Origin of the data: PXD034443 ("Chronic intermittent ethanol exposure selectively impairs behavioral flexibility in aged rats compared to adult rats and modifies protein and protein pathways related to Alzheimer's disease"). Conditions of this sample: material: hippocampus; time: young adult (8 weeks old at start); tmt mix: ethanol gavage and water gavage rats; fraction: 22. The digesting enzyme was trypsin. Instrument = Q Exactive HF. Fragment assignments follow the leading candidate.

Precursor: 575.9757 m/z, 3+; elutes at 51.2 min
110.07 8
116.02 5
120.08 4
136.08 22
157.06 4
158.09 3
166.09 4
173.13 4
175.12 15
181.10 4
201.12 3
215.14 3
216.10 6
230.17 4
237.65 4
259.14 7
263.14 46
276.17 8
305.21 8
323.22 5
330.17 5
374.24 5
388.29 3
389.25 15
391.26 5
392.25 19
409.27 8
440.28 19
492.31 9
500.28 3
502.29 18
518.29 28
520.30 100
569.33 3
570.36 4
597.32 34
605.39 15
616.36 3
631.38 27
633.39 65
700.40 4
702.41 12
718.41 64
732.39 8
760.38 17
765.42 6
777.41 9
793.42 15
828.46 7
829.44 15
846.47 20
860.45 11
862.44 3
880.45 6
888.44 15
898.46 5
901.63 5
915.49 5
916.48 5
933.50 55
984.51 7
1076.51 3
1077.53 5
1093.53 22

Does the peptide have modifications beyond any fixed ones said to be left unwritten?
Yes, list a TMTpro tag on the N-terminus and carbamidomethylation on C4.

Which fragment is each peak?
175.12 [y1] | 276.17 [y2] | 389.25 [y3] | 518.29 [y4] | 631.38 [y5] | 718.41 [y6] | 846.47 [y7] | 933.50 [y8] | 1093.53 [y9] | 392.25 [b1] | 520.30 [b2] | 633.39 [b3] | 793.42 [b4] | 880.45 [b5] | 158.09 [y1-NH3] | 259.14 [y2-NH3] | 500.28 [y4-H2O] | 700.40 [y6-H2O] | 828.46 [y7-H2O] | 829.44 [y7-NH3] | 915.49 [y8-H2O] | 916.48 [y8-NH3] | 1076.51 [y9-NH3] | 502.29 [b2-H2O] | 616.36 [b3-NH3] | 862.44 [b5-H2O] | 1077.53 [b7-H2O] | 492.31 [a2] | 605.39 [a3] | 765.42 [a4] | 173.13 [internal SL-CO] | 201.12 [internal SL] | 215.14 [internal IT] | 216.10 [internal SQ] | 330.17 [internal SLE] | 305.21 [whole tag]

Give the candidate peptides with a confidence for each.
(tmtpro)-SQLC(cam)SQSLEITR, probability 99%

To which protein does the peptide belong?
General vesicular transport factor p115 (Uso1, P41542), residues 799 to 810.